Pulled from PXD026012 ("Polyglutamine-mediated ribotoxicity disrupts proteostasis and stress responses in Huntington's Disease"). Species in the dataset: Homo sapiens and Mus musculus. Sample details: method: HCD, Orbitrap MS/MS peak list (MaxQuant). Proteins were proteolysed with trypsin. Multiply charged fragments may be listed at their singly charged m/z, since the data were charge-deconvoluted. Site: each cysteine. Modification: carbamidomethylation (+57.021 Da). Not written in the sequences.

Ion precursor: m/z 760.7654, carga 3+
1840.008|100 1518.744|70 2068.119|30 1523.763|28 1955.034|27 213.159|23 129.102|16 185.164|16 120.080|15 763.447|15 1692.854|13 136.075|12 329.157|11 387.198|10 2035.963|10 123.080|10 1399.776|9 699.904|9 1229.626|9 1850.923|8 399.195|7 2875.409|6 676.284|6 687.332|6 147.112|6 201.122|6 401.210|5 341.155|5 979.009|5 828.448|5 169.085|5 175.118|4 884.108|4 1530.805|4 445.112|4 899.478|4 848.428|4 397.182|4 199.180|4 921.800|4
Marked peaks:
m/z 175.118: y1 +R
m/z 699.904: y14^2
m/z 1840.008: y19
m/z 1955.034: y20 +D
m/z 2068.119: y21 +I
m/z 213.159: b2 +VL
m/z 185.164: a2
What it could be:
#1 VLIDPSSGLPNRLPPGAVPPGAR | 0.60
#2 something else | 0.40